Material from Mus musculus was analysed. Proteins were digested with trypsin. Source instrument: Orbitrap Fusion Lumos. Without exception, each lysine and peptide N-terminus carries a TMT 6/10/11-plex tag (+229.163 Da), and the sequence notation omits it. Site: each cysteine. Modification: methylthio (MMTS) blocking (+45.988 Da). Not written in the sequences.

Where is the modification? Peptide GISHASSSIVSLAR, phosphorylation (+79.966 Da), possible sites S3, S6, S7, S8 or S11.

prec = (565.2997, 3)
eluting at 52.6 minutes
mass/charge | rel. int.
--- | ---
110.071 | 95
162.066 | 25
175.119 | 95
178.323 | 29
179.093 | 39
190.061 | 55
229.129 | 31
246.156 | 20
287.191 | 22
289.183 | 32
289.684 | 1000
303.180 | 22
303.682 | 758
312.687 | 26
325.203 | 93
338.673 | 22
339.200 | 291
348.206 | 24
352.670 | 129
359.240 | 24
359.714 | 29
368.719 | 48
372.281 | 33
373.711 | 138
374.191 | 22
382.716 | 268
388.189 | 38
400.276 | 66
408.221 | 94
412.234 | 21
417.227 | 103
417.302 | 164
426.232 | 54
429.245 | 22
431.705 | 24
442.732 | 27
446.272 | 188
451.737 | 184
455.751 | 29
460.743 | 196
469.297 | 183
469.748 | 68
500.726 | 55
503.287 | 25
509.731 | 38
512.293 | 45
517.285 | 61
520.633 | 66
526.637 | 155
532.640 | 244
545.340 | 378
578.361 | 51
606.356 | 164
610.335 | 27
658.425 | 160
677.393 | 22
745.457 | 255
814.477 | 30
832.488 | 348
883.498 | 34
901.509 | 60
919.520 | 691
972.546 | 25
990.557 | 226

Localized to S3: GIS[+79.9663]HASSSIVSLAR. What is seen for b4(2+) at 352.670, y9 at 919.520 and y10 at 990.557 fits S3 and does not fit S6. The assignment to S3 agrees with y8 at 832.488, y9 at 919.520 and y10 at 990.557, while the assignment to S7 does not. There is a fit between y7 at 745.457, y8 at 832.488 and y9 at 919.520 and S3, and none between y7 at 745.457, y8 at 832.488 and y9 at 919.520 and S8.

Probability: 0.99
Assignments:
y1 175.119
y2 246.156
y3 359.240
y4 446.272
y5 545.340
y6 658.425
y7 745.457
y8 832.488
y9 919.520
y10 990.557
b1 287.191
b2 400.276
b4(2+) 352.670
b5(2+) 388.189
b6(2+) 431.705
y2-17 229.129
y4-17 429.245
y8-18 814.477
y9-18 901.509
y10-18 972.546
b3-98 469.297
b4-98 606.356
b4-98(2+) 303.682
b5-98 677.393
b5-98(2+) 339.200
b6-98(2+) 382.716
b7-98(2+) 426.232
b8-98(2+) 469.748
b8-18(2+) 509.731
a2 372.281
precursor-98(3+) 532.640
imm. H 110.071